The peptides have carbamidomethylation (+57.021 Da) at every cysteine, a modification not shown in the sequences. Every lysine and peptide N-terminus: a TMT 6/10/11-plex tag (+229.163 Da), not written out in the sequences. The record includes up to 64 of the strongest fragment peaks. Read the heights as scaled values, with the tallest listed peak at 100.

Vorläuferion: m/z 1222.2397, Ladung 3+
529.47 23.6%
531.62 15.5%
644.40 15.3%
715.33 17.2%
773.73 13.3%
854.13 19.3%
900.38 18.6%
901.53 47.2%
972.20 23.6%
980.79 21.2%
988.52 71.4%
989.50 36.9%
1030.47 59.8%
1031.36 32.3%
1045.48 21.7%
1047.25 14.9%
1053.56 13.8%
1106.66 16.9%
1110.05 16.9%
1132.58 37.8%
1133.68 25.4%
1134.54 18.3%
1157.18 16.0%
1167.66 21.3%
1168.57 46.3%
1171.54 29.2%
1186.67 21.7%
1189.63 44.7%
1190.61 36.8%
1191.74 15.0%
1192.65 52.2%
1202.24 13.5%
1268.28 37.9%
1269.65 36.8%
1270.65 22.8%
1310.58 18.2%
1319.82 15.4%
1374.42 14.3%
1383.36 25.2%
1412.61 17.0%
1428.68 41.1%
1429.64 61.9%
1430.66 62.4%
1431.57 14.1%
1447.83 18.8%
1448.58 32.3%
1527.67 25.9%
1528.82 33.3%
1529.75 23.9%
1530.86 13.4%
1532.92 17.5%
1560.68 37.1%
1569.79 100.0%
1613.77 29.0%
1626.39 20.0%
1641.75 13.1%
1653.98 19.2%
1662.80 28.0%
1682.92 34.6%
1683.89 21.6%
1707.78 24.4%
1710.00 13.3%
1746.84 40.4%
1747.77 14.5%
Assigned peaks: 529.47 (y4), 644.40 (y5), 901.53 (y7), 1030.47 (y8), 1167.66 (y9), 1428.68 (y11), 1527.67 (y12), 900.38 (y15^2+), 1053.56 (y17^2+), 1310.58 (y22^2+), 988.52 (b6), 1045.48 (b7), 1132.58 (b8), 1189.63 (b9), 854.13 (b13^2+), 1171.54 (b9-H2O), 1269.65 (b10-NH3), 1429.64 (b11-NH3), 1110.05 (y18^2+ or b18-H2O^2+), 989.50 (b6 isotope), 1031.36 (y8 isotope), 1133.68 (b8 isotope), 1190.61 (b9 isotope), 1270.65 (b10-NH3 isotope), 1430.66 (b11-NH3 isotope)
Rank 1: IVCEQEGSGPCLFCGTLVCTHEEQDILQR
Confidence in the match: confident
Mods: only the fixed ones
Formula: C150[13C]4H247N42[15N]O52S4
Intensity explained: 47%
Backbone bonds with an ion: 14 of 28
Taxon: Homo sapiens
Order taken from the database: I1-E6, P10-L12, G15-L17, C19-T20, E23-Q24, I26-R29

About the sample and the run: Material from Homo sapiens was analysed. Proteins were digested with trypsin. Measured on Orbitrap Fusion Lumos (CID). Fragment m/z values are accurate only to about 0.5.